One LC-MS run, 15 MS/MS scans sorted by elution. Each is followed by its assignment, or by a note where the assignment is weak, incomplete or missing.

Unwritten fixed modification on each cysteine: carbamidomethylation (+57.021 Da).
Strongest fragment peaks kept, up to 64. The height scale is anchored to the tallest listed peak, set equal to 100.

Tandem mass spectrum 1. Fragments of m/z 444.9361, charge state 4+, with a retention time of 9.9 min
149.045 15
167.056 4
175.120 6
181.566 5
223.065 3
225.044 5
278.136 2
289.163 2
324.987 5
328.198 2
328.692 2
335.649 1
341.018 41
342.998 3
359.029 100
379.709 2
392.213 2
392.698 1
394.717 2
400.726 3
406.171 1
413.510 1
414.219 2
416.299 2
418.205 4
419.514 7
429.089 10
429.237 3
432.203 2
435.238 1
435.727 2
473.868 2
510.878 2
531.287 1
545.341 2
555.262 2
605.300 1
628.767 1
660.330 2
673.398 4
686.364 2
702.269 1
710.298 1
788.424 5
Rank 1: NNEYGRDEEDHENR
Confidence: fairly confident, 90%
Matched intensity: 11%
Species: Saccharomyces cerevisiae
Observed mass: 1775.715 Da
Identified fragments: {"y1": 175.120, "y4^2": 278.136, "y2": 289.163, "y5^2": 335.649, "y3": 418.205, "y10^3": 419.514, "y11^3": 473.868, "y4": 555.262, "y10^2": 628.767, "y11^2": 710.298}

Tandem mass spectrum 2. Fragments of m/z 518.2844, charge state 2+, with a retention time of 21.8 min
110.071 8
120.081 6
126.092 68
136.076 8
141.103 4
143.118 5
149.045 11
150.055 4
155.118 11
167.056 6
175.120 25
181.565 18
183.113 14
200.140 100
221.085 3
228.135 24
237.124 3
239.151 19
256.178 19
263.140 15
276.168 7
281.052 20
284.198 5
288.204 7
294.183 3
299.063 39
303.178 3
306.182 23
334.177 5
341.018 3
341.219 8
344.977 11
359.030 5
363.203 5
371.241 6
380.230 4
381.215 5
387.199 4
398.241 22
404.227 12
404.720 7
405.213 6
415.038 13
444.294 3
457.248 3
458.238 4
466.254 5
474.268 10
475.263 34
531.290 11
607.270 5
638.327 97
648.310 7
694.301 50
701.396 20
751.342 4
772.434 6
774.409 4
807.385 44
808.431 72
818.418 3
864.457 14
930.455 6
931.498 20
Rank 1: NLK(ac)YATQR
Confidence: confident, 99%
Matched intensity: 52%
Species: Saccharomyces cerevisiae
Observed mass: 1034.554 Da
Identified fragments: {"imm. K(ac)-NH3": 126.092, "imm. Y": 136.076, "imm. K(ac)": 143.118, "y1": 175.120, "a2": 200.140, "b2": 228.135, "int. LK(ac)": 284.198, "y2": 303.178, "int. K(ac)Y-CO": 306.182, "int. K(ac)Y": 334.177, "b3-H2O": 380.230, "b3-NH3": 381.215, "y3-NH3": 387.199, "b3": 398.241, "y3": 404.227, "y6^2": 404.720, "y4-NH3": 458.238, "y4": 475.263, "y5": 638.327, "y6": 808.431}
Probably co-isolated: NLISSDETR/2 at m/z 517.76, with y2 276.168, b3 341.219, y3 405.213, y5 607.270, y6 694.301, y7 807.385

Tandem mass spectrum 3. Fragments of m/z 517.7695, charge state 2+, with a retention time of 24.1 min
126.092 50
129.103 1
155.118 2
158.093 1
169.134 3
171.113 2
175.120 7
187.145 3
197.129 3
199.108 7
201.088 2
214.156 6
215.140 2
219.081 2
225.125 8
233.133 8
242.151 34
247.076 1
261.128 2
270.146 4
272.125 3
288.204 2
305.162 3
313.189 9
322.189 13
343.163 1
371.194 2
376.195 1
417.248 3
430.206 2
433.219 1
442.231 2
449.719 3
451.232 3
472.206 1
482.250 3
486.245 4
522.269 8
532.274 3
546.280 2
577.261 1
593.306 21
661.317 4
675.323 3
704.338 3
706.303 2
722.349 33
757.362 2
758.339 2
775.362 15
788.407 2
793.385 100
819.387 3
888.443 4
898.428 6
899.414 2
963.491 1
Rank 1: AK(ac)AEAAEFR
Confidence: confident, 99%
Matched intensity: 75%
Species: Saccharomyces cerevisiae
Observed mass: 1033.524 Da
Identified fragments: {"imm. K(ac)-NH3": 126.092, "y1-NH3": 158.093, "y1": 175.120, "int. AE": 201.088, "a2": 214.156, "b2-NH3": 225.125, "b2": 242.151, "int. AEA": 272.125, "y2-NH3": 305.162, "b3": 313.189, "y2": 322.189, "int. AEAA": 343.163, "int. K(ac)AE": 371.194, "y3-H2O": 433.219, "b4": 442.231, "y3": 451.232, "y8^2": 482.250, "y4": 522.269, "y5": 593.306, "y6-H2O": 704.338, "y6": 722.349, "y7": 793.385, "y8": 963.491}

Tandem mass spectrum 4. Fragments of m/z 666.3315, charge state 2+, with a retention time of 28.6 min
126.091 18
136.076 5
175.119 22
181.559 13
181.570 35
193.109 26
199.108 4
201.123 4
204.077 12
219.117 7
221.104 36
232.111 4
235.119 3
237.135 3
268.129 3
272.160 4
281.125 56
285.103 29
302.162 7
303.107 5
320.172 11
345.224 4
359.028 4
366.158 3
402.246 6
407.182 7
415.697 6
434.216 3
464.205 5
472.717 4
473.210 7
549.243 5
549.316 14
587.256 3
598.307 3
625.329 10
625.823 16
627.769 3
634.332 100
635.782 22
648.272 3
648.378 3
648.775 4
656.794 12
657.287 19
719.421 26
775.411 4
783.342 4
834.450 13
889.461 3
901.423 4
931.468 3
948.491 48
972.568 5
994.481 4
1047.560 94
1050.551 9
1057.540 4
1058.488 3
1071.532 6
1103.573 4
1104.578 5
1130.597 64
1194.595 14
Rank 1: HM(ox)VNDK(ac)FQVR
Confidence: confident, 99%
Matched intensity: 58%
Species: Saccharomyces cerevisiae
Observed mass: 1330.648 Da
Identified fragments: {"imm. K(ac)-NH3": 126.091, "y1": 175.119, "b2-CH4SO": 221.104, "b2": 285.103, "b3-CH4SO": 320.172, "b3-H2O": 366.158, "y3": 402.246, "b4-CH4SO": 434.216, "b5-CH4SO": 549.243, "y4": 549.316, "prec-CH4SO^2": 634.332, "y5": 719.421, "b6": 783.342, "y6": 834.450, "y7-NH3": 931.468, "y7": 948.491, "b8-CH4SO": 994.481, "y8": 1047.560, "y9-CH4SO": 1130.597, "y9": 1194.595}

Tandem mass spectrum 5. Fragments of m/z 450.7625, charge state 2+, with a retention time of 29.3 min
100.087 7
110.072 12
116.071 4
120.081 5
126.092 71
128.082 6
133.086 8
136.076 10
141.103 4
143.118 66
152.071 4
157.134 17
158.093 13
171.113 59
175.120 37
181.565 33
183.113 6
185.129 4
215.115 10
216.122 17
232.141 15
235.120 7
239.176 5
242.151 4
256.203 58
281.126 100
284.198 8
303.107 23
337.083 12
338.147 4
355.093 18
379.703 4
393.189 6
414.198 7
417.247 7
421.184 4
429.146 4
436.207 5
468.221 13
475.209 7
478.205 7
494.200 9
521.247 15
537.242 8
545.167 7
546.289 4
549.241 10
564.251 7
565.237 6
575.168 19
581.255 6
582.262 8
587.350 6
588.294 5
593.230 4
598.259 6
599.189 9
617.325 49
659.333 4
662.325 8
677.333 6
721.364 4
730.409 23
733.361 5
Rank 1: K(ac)LAELER
Confidence: confident, 98%
Matched intensity: 36%
Species: Saccharomyces cerevisiae
Observed mass: 899.510 Da
Identified fragments: {"imm. K(ac)-NH3": 126.092, "a1": 143.118, "y1-NH3": 158.093, "y1": 175.120, "a2": 256.203, "b2": 284.198, "y3": 417.247, "y4": 546.289, "y5": 617.325, "y6": 730.409}

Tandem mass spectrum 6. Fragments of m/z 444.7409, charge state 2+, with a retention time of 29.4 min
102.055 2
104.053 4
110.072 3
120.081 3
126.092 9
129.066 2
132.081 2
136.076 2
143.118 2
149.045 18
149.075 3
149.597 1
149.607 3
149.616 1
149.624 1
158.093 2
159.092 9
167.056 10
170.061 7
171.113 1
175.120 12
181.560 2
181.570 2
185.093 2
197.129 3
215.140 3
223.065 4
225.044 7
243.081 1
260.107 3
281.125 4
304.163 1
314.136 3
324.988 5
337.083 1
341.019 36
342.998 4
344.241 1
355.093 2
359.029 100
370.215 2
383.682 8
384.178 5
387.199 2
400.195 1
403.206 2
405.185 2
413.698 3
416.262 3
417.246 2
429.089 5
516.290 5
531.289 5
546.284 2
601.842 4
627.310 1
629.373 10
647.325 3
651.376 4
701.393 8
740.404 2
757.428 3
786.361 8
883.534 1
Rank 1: MQLLNNR
Confidence: fairly confident, 90%
Matched intensity: 12%
Species: Saccharomyces cerevisiae
Observed mass: 887.467 Da
Identified fragments: {"imm. M": 104.053, "y1-NH3": 158.093, "y1": 175.120, "b2-NH3": 243.081, "b2": 260.107, "y3": 403.206, "y4": 516.290, "y5": 629.373, "y6-NH3": 740.404, "y6": 757.428}

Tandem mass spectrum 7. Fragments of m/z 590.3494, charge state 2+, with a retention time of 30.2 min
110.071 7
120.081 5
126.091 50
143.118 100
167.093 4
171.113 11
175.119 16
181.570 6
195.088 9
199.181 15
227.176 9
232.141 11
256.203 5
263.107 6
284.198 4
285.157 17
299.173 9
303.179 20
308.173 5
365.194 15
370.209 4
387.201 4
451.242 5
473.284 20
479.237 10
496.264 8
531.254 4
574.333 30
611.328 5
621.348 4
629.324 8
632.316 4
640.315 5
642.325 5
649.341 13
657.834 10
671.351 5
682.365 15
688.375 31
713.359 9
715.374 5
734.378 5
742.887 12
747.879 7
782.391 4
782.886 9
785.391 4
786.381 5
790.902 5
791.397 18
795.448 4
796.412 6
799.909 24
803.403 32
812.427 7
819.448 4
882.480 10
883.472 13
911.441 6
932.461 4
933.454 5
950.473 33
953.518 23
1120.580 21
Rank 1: ILASIAK(ac)EHR
Confidence: fairly confident, 90%
Matched intensity: 32%
Species: Saccharomyces cerevisiae
Observed mass: 1178.684 Da
Identified fragments: {"imm. H": 110.071, "imm. K(ac)-NH3": 126.091, "imm. K(ac)": 143.118, "y1": 175.119, "a2": 199.181, "b2": 227.176, "y4": 611.328, "y5": 682.365, "y6": 795.448, "y7": 882.480, "y8": 953.518}

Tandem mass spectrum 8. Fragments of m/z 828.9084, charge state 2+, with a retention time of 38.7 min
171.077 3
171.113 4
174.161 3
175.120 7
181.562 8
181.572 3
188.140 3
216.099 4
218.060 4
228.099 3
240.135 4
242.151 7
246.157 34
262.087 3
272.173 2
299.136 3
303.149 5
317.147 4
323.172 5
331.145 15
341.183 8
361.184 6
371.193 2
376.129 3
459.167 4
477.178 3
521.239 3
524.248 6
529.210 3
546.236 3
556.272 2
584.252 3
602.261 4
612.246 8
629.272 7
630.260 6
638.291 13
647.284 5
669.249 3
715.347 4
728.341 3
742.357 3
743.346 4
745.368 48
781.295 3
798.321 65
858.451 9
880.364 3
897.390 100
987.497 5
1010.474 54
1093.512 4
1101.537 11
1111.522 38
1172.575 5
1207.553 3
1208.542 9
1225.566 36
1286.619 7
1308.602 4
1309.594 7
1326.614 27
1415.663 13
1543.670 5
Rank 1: IQENANEIPTGSMPR
Confidence: confident, 99%
Matched intensity: 18%
Species: Saccharomyces cerevisiae
Observed mass: 1655.802 Da
Identified fragments: {"y1": 175.120, "b2": 242.151, "y2": 272.173, "b3": 371.193, "b5": 556.272, "y7-NH3": 728.341, "y7": 745.368, "y8": 858.451, "y9": 987.497, "b10-NH3": 1093.512, "y10": 1101.537, "y11": 1172.575, "y12": 1286.619, "y13": 1415.663}

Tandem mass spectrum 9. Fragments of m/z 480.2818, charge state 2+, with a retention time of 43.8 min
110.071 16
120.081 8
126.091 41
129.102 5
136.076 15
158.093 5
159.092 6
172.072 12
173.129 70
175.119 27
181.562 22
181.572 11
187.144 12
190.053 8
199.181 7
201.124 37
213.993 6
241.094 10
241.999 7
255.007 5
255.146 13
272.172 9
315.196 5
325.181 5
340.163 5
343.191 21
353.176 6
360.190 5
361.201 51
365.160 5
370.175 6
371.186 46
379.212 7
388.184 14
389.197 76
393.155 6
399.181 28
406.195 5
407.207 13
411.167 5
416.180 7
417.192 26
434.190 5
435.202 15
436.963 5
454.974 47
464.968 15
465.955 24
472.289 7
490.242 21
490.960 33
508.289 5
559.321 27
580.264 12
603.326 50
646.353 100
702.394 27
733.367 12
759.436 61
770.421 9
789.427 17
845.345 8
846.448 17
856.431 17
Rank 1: SLISSSLPR
Confidence: confident, 99%
Matched intensity: 29%
Species: Saccharomyces cerevisiae
Observed mass: 958.549 Da
Identified fragments: {"y1-NH3": 158.093, "a2": 173.129, "y1": 175.119, "b2": 201.124, "y2-NH3": 255.146, "y2": 272.172, "y4": 472.289, "y5": 559.321, "y6": 646.353, "y7": 759.436}
Probably co-isolated: NGSVLEWR/2 at m/z 480.75, with b2 172.072, y2 361.201, y3 490.242, y4 603.326, y5 702.394, y6 789.427, y7 846.448

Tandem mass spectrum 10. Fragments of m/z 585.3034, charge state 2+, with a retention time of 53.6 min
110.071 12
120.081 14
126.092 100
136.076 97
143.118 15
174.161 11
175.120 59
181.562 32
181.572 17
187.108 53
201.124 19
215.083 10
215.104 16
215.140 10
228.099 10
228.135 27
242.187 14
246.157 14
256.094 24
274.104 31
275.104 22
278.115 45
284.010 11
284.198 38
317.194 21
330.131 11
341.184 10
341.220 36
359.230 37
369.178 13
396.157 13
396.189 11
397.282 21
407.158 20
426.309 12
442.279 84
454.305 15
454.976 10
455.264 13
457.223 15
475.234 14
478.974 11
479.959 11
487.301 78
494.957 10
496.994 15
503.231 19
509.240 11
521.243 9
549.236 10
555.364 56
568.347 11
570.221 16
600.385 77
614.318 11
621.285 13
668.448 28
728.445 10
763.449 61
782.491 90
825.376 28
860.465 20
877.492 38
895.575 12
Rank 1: (ac)-SYNYLK(ac)AAR
Confidence: confident, 99%
Matched intensity: 38%
Species: Saccharomyces cerevisiae
Observed mass: 1168.592 Da
Identified fragments: {"imm. K(ac)-NH3": 126.092, "imm. Y": 136.076, "imm. K(ac)": 143.118, "y1": 175.120, "y2": 246.157, "b2-H2O": 275.104, "y3": 317.194, "b3": 407.158, "y4": 487.301, "b4": 570.221, "y5": 600.385, "y6": 763.449, "y7-NH3": 860.465, "y7": 877.492}

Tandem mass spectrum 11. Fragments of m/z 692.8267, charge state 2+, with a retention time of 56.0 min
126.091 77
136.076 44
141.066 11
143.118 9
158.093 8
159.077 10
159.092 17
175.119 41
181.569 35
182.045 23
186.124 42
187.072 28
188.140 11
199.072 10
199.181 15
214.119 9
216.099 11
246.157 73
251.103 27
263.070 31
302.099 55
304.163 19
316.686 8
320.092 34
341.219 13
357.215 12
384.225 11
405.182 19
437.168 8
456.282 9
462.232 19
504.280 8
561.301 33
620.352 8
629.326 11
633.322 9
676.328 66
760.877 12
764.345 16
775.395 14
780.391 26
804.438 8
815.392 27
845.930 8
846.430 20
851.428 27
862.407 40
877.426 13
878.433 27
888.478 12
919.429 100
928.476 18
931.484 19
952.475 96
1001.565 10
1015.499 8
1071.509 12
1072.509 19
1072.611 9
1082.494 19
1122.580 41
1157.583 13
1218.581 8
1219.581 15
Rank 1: DM(ox)GITAFELSER
Confidence: confident, 99%
Matched intensity: 23%
Species: Saccharomyces cerevisiae
Observed mass: 1383.639 Da
Identified fragments: {"y1-NH3": 158.093, "y1": 175.119, "b2-CH4SO": 199.072, "b2": 263.070, "y2": 304.163, "b3": 320.092, "y4": 504.280, "y5": 633.322, "y6": 780.391, "y7": 851.428, "y8": 952.475, "y10": 1122.580}

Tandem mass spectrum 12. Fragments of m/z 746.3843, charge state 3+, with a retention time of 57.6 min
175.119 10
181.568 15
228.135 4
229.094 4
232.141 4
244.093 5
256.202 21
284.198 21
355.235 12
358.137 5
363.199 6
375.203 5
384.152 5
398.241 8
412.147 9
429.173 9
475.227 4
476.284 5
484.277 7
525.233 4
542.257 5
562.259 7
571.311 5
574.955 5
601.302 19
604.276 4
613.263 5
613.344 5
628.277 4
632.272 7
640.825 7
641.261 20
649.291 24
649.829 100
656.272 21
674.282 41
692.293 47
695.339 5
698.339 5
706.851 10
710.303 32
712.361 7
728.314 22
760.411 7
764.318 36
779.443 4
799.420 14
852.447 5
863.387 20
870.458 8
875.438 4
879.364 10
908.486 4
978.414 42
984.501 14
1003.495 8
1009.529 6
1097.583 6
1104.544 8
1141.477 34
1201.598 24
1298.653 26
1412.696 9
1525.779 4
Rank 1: GGNEAIK(ac)INPPTGADFHITSR
Confidence: confident, 99%
Matched intensity: 39%
Observed mass: 2236.131 Da
Identified fragments: {"y1": 175.119, "b3": 229.094, "int. GAD": 244.093, "int. AIK(ac)": 355.235, "b4": 358.137, "y3": 363.199, "int. K(ac)IN": 398.241, "b5-NH3": 412.147, "b5": 429.173, "y4": 476.284, "int. EAIK(ac)": 484.277, "b6-NH3": 525.233, "b6": 542.257, "y11^2": 601.302, "y5": 613.344, "y12-H2O^2": 640.825, "y12^2": 649.829, "b7-NH3": 695.339, "y13-NH3^2": 698.339, "y13^2": 706.851, "b7": 712.361, "y6": 760.411, "y7": 875.438, "y9": 1003.495, "y10": 1104.544, "y11": 1201.598, "y12": 1298.653, "y13": 1412.696, "y14": 1525.779}

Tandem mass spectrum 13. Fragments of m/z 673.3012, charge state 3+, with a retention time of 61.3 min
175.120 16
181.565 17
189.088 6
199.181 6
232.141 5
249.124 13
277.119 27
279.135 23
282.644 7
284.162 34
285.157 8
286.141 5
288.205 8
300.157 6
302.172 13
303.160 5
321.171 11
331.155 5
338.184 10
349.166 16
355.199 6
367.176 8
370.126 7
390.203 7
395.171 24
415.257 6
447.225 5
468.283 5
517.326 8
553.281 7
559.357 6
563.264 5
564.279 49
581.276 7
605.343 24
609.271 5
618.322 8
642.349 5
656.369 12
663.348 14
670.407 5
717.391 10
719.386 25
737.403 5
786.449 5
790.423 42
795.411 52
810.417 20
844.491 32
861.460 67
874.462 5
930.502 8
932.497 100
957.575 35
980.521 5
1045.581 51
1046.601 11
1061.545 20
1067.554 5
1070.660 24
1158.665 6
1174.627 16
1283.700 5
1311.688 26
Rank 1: (ac)-MDNGTDSSTSK(ac)FVPEYR
Confidence: fairly confident, 90%
Matched intensity: 12%
Species: Saccharomyces cerevisiae
Observed mass: 2016.882 Da
Identified fragments: {"y1": 175.120, "y4^2": 282.644, "y2": 338.184, "y4": 564.279, "y5": 663.348, "y6": 810.417, "y7": 980.521, "y8": 1067.554}
Probably co-isolated: TSILAAANPLYGR/2 at m/z 673.88, with b2 189.088, y2 232.141, b3 302.172, b4 415.257, y5 605.343, y6 719.386, y7 790.423, y8 861.460, y9 932.497, y10 1045.581, y11 1158.665

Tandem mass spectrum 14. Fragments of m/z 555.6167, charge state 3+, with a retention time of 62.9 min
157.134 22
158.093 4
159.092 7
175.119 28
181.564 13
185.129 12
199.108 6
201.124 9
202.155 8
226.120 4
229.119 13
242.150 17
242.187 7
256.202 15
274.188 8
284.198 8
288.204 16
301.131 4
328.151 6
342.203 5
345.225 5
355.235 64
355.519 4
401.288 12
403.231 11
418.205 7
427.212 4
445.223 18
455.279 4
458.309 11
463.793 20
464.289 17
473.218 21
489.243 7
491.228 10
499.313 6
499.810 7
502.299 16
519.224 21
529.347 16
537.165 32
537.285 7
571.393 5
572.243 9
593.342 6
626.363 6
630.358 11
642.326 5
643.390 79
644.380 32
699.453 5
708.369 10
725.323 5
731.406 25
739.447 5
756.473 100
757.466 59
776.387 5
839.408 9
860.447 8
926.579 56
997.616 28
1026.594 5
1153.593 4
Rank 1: VELWNYETQVEVR
Confidence: tentative, 45%
Lower-ranked matches: VEIWNYETQVEVR, tentative, 45%
Observed mass: 1663.828 Da
Identified fragments for the first candidate: {"y1-NH3": 158.093, "imm. W": 159.092, "y1": 175.119, "a2": 201.124, "b2": 229.119, "y2": 274.188, "b3": 342.203, "y3": 403.231, "y4": 502.299, "y5": 630.358, "b5": 642.326, "y6": 731.406, "y7": 860.447}

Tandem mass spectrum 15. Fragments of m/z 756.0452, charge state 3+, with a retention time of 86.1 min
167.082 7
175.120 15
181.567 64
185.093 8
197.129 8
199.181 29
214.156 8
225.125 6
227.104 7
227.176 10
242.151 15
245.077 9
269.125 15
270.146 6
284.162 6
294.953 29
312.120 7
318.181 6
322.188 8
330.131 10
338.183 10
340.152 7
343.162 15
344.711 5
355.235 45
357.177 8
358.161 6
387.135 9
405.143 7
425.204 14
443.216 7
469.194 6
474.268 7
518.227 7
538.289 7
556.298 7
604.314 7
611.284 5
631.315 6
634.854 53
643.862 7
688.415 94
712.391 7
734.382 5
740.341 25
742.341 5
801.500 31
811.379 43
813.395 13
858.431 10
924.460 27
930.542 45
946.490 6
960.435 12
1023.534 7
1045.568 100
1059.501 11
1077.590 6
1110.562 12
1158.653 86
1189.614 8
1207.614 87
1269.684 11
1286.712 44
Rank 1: EAELLEQM(ox)VPSVLACLEYR
Confidence: confident, 99%
Matched intensity: 29%
Species: Saccharomyces cerevisiae
Observed mass: 2265.114 Da
Identified fragments: {"y1": 175.120, "int. VPS": 284.162, "b3-H2O": 312.120, "b3": 330.131, "y2": 338.183, "int. EQM(ox)-H2O": 387.135, "int. EQM(ox)": 405.143, "b4-H2O": 425.204, "b4": 443.216, "int. LEQM(ox)": 518.227, "b5-H2O": 538.289, "b5": 556.298, "y10^2": 604.314, "y5": 740.341, "y6": 811.379, "b7": 813.395, "y7": 924.460, "b8": 960.435, "y8": 1023.534, "b9": 1059.501, "y9": 1110.562, "y10-H2O": 1189.614, "y10": 1207.614}

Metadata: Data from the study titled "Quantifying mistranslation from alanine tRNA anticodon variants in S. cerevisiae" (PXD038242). The material is from Saccharomyces cerevisiae. Conditions of this sample: material: cells; medium: medium lacking leucine and uracil. Enzymatic digestion was performed using trypsin. Fragmentation was carried out by HCD, with Orbitrap Eclipse as the instrument.